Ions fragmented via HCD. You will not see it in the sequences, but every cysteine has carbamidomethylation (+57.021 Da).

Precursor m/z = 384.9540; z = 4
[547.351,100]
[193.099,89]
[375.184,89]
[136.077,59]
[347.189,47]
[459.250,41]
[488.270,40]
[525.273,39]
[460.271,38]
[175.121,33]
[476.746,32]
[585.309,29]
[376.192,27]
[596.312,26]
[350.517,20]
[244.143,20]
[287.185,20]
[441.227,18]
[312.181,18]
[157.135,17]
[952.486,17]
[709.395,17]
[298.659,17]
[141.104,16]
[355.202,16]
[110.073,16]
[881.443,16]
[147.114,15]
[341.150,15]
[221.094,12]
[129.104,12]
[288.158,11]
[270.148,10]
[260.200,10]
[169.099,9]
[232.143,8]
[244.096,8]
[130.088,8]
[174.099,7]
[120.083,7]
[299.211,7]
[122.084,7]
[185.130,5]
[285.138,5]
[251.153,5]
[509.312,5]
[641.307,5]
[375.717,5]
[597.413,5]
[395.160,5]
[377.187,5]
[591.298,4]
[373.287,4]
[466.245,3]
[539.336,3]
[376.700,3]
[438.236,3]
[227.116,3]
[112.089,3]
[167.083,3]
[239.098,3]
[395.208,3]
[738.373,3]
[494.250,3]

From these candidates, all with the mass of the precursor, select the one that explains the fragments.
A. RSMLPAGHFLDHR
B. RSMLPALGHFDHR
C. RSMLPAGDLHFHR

RSMLPAGDLHFHR, candidate C. The matched b and y ions number 12 for A, 12 for B and 16 for C.

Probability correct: 0.99
Fragment ions:
110.073: imm(H)
112.089: imm(R-NH3)
120.083: imm(F)
141.104: PA-CO internal
169.099: PA internal
175.121: y1
227.116: b2-NH3
244.096: AGD internal
244.143: b2
251.153: LH internal
285.138: HF internal
298.659: y4++
312.181: y2
341.150: PAGD internal
347.189: a3
350.517: y9+++
355.202: y5++
375.184: b3
441.227: y7++
459.250: y3
460.271: a4
476.746: y8++
488.270: b4
525.273: y9++
591.298: PAGDLH internal
596.312: y4
709.395: y5
881.443: y7
952.486: y8